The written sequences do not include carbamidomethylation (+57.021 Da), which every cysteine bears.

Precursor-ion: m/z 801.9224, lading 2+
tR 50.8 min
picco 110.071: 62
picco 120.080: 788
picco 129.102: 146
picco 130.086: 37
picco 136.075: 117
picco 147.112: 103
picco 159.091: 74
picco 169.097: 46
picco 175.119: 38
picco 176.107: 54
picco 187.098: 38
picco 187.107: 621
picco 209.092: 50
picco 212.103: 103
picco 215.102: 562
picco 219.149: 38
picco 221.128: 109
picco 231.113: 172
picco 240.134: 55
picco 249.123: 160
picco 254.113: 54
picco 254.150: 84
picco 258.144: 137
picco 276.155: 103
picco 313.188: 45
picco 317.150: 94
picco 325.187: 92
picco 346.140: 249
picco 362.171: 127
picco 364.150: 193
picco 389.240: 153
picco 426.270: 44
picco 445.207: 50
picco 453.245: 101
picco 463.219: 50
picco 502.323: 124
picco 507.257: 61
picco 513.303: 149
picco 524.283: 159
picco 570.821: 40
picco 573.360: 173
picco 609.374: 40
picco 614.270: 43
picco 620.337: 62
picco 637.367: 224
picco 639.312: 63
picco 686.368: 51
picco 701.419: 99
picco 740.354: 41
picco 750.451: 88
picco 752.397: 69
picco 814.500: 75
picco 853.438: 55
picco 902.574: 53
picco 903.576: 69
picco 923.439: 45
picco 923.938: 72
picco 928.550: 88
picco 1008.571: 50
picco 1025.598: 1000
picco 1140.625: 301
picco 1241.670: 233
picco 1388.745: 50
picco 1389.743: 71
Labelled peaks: 147.112 = y1 | 276.155 = y2 | 389.240 = y3 | 502.323 = y4 | 573.360 = y5 | 701.419 = y6 | 814.500 = y7 | 928.550 = y8 | 1025.598 = y9 | 513.303 = y9++ | 1140.625 = y10 | 570.821 = y10++ | 1241.670 = y11 | 1388.745 = y12 | 215.102 = b2 | 362.171 = b3 | 463.219 = b4 | 129.102 = y1-H2O | 130.086 = y1-NH3 | 258.144 = y2-H2O | 1008.571 = y9-NH3 | 686.368 = y12-NH3++ | 445.207 = b4-H2O | 187.107 = a2 | 212.103 = int(PN) | 221.128 = int(FT-CO) | 231.113 = int(FT-H2O) | 249.123 = int(FT) | 313.188 = int(LQA) | 325.187 = int(PNL) | 346.140 = int(FTD-H2O) | 364.150 = int(FTD) | 426.270 = int(LQAI) | 453.245 = int(PNLQ) | 524.283 = int(PNLQA) | 637.367 = int(PNLQAI) | 120.080 = imm F | 1389.743 = y12 isotope
Sequences that fit:
1. DVFTDPNLQAIIEK [99%]
Elemental formula: C72H115N17O24
Intensity explained: 82%
Backbone bonds with an ion: 12 of 13
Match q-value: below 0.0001
Observed mass: 1601.830 Da

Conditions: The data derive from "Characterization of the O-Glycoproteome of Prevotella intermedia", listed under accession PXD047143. Organism(s): Prevotella intermedia ATCC 25611 = DSM 20706. Recorded for this sample: strain: ATCC 25611. The proteins had been digested by trypsin. Instrument for these spectra: Orbitrap Fusion Lumos.